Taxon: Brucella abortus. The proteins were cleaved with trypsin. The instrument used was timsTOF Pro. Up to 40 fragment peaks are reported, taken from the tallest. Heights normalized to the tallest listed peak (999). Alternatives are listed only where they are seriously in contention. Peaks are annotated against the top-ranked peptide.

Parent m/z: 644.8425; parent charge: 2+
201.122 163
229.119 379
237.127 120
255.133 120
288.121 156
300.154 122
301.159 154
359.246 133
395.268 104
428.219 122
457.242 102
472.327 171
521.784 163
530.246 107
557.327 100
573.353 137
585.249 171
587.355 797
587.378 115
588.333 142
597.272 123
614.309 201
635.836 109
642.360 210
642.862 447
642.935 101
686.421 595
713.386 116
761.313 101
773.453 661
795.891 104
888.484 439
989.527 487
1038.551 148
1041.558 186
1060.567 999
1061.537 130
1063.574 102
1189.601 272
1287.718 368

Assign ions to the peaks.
{"y3+": 359.246, "y4+": 472.327, "y5+": 587.355, "y6+": 686.421, "y7+": 773.453, "y8+": 888.484, "y9+": 989.527, "y10+": 1060.567, "y11+": 1189.601, "b2+": 229.119, "b3+": 300.154, "y10-H2O++": 521.784, "b6-H2O+": 585.249, "a2+": 201.122, "precursor-H2O++": 635.836, "ATD internal": 288.121}

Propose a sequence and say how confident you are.
  VEATDSVDLIAR, probability 0.99

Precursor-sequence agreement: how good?
Theoretical m/z = 644.8408, thus error = +2.6 ppm.

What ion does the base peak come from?
The annotation at m/z 1060.567 is y10+, which stands for the last 10 residues (ATDSVDLIAR), charge 1+.

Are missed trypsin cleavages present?
Missed cleavages: none.

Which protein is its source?
HlyD family secretion protein (BruAb2_0846, Q577E6), residues 84 to 95.